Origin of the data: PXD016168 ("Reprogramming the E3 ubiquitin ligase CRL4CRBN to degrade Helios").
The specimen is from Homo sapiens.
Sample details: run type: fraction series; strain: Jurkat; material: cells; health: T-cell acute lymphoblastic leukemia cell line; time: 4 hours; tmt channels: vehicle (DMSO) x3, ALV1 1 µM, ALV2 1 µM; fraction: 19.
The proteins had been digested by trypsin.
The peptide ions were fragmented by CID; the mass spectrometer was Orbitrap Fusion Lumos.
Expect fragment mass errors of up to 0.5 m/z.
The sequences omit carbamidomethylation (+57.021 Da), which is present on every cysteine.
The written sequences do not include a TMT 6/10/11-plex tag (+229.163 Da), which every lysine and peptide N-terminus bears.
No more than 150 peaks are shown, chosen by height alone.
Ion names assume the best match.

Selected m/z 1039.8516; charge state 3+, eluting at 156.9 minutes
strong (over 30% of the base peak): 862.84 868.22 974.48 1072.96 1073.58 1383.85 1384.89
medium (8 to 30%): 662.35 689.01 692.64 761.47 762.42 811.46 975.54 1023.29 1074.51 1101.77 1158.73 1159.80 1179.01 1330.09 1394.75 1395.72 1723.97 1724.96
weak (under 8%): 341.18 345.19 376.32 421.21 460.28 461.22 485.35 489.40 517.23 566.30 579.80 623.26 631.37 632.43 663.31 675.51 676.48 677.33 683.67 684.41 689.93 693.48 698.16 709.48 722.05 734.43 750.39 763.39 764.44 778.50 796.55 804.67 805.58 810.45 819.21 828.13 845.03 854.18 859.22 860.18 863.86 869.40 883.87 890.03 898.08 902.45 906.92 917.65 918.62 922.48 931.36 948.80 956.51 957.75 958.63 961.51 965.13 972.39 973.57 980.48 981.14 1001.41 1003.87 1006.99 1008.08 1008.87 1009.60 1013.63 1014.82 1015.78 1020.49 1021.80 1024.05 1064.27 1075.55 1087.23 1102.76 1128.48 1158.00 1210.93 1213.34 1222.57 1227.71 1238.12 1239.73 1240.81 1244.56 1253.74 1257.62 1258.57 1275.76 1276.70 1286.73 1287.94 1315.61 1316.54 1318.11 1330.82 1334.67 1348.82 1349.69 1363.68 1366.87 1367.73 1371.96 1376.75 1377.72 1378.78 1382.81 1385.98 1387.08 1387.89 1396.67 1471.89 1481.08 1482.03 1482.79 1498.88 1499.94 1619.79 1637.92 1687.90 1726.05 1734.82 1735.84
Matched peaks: y1 376.32, y3 675.51, y4 804.67, y5 917.65, y7 1101.77, y8 1158.73, y10 1383.85, y10(2+) 692.64, y11 1498.88, y13 1723.97, y13(2+) 862.84, y16(2+) 1023.29, y17(2+) 1072.96, y19(2+) 1179.01, y22(2+) 1330.09, b2 460.28, b4 631.37, b5 762.42, b7 974.48, b8 1073.58, b10 1257.62, b11 1394.75, b13(2+) 810.45, b14 1734.82, b16(2+) 980.48, b23(2+) 1371.96, y10-17 1366.87, b11-18 1376.75, b11-17 1377.72, b11-18(2+) 689.01, a5 734.43, b14(2+) or y21(3+) 868.22, b2 M+1 461.22, b4 M+1 632.43, y3 M+1 676.48, b5 M+1 763.39, y4 M+1 805.58, y5 M+1 918.62, b7 M+1 975.54, b8 M+1 1074.51, y7 M+1 1102.76, y8 M+1 1159.80, b10 M+1 1258.57, y10-17 M+1 1367.73, b11-17 M+1 1378.78, y10 M+1 1384.89, b11 M+1 1395.72, y11 M+1 1499.94, y13 M+1 1724.96, b14 M+1 1735.84
Interpretation: DDGNMPDVPSHPQDPQGPSLEWLK (confidence 99%)
Elemental formula: C131[13C]8H211N33[15N]2O44S
Theoretical neutral mass: 3116.5279 Da
Mass error: +1.6 ppm
Cleavages seen: 15 of 23
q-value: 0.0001
Protein's organism: Homo sapiens